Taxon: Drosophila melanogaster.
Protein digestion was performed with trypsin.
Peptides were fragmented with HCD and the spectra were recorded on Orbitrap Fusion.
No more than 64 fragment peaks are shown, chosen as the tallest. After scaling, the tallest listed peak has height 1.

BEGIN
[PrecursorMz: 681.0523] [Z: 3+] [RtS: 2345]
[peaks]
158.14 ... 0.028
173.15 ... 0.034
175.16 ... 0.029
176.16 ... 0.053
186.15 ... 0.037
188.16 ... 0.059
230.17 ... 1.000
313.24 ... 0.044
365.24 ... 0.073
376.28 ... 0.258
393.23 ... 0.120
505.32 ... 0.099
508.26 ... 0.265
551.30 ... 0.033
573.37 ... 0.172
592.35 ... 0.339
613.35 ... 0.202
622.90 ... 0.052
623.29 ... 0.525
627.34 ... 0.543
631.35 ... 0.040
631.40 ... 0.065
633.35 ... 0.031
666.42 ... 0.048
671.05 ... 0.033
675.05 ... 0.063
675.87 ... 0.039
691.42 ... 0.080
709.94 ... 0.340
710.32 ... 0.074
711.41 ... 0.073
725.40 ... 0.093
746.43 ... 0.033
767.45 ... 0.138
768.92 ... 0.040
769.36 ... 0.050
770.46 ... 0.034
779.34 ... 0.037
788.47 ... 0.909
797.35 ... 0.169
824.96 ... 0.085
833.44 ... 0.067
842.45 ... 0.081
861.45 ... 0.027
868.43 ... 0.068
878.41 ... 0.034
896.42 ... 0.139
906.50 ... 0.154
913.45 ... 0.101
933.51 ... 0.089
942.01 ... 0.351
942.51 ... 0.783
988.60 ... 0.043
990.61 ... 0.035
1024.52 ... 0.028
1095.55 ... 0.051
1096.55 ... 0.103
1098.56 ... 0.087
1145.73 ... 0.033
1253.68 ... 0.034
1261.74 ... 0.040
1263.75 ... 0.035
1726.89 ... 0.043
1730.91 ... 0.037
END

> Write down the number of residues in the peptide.
12 residues.

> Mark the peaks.
376.28	y1
505.32	y2
592.35	y3
691.42	y4
788.47	y5
1145.73	y6
573.37	y6²⁺
622.90	y7²⁺
666.42	y8²⁺
709.94	y9²⁺
767.45	y10²⁺
824.96	y11²⁺
393.23	b1
508.26	b2
623.29	b3
710.32	b4
797.35	b5
896.42	b6
1253.68	b7
627.34	b7²⁺
675.87	b8²⁺
725.40	b9²⁺
768.92	b10²⁺
833.44	b11²⁺
770.46	y5-H2O
779.34	b5-H2O
878.41	b6-H2O
365.24	a1
769.36	a5
868.43	a6
675.05	precursor-H2O³⁺
631.40	int(SSVK[+229.1629])
230.17	whole tag

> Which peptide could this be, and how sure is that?
[+229.1629]-YDDSSVK[+229.1629]PVSEK[+229.1629]
Probability: 99%

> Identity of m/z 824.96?
m/z: 824.96 | Ion: y11²⁺ | Description: the last 11 residues (DDSSVKPVSEK), charge 2+

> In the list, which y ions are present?
y1, y2, y3, y4, y5, y6, y7, y8, y9, y10 and y11.